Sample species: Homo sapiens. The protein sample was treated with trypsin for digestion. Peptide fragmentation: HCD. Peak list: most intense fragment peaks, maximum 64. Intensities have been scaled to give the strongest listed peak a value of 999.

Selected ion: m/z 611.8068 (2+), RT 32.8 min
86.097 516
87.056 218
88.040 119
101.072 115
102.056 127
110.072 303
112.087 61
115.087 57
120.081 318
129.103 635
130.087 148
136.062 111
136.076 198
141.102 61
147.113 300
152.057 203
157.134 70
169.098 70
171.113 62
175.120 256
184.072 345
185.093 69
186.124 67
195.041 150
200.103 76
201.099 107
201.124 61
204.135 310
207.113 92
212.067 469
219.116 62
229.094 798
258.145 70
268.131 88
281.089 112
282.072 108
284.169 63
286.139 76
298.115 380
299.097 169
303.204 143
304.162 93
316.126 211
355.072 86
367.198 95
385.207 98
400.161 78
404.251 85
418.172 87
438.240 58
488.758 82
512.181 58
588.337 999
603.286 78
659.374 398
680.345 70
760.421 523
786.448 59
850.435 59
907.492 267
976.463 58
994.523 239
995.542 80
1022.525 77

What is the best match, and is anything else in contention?
NNSFTAPSTVGK, probability 0.99

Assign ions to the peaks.
* 588.337 = y6
* 229.094 = b2
* 129.103 = y1-H2O
* 760.421 = y8
* 212.067 = b2-NH3
* 659.374 = y7
* 298.115 = b3-H2O
* 120.081 = Imm-F
* 204.135 = y2
* 147.113 = y1
* 907.492 = y9
* 994.523 = y10
* 87.056 = a1
* 316.126 = b3
* 299.097 = b3-NH3
* 130.087 = y1-NH3
* 303.204 = y3
* 201.099 = a2
* 385.207 = PSTV internal
* 268.131 = PST-H2O internal
* 404.251 = y4
* 488.758 = y10-H2O^2
* 286.139 = PST internal
* 169.098 = AP internal
* 258.145 = TVG internal
* 185.093 = PS internal
* 186.124 = y2-H2O
* 201.124 = TV internal
* 141.102 = AP-CO internal

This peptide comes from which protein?
Poly(A)-specific ribonuclease PARN (PARN, O95453), residues 555 to 566.

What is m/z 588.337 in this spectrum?
The ion observed at m/z 588.337 is y6. It represents the last 6 residues (PSTVGK), charge 1+.

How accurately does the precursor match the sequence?
The deviation from the calculated m/z of 611.8068 is +0.1 ppm.